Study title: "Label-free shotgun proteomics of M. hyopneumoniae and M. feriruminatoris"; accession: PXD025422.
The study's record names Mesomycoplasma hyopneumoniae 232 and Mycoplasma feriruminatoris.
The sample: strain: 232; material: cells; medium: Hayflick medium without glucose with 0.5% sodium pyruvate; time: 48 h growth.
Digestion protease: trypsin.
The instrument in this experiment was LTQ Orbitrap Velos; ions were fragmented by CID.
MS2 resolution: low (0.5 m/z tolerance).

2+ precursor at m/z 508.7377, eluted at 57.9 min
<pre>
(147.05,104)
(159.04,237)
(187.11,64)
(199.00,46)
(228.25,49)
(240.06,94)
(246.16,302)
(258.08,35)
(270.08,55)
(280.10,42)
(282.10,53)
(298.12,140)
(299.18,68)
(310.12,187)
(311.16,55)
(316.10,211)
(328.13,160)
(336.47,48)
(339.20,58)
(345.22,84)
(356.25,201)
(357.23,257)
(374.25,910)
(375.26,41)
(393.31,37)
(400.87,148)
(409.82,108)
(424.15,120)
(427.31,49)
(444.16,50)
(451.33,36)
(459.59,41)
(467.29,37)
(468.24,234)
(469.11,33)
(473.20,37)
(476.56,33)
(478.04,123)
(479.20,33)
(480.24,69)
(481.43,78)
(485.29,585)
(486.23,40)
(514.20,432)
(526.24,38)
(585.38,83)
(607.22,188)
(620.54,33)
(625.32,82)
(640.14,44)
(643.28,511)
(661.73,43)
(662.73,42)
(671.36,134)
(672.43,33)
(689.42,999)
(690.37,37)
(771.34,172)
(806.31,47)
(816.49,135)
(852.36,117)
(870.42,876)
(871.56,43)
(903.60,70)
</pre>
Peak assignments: {"147.05": "y1", "246.16": "y2", "374.25": "y3", "689.42": "y5", "345.22": "y5++", "409.82": "y6++", "199.00": "b2", "328.13": "b3", "514.20": "b4", "643.28": "b5", "771.34": "b6", "870.42": "b7", "228.25": "y2-H2O", "356.25": "y3-H2O", "357.23": "y3-NH3", "671.36": "y5-H2O", "400.87": "y6-H2O++", "310.12": "b3-H2O", "625.32": "b5-H2O", "852.36": "b7-H2O", "159.04": "immonium W", "375.26": "y3 isotope", "690.37": "y5 isotope", "871.56": "b7 isotope"}
Best hit: (-17.03)-QSEWEQVK
Probability correct: 99%
Formula: C45H65N11O16
Calculated mass: 1015.4611 Da
Error: -0.2 ppm
Bonds covered: 6 of 7
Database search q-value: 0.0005
Organism: Mesomycoplasma hyopneumoniae
Residues the ladder does not order: Q1-S2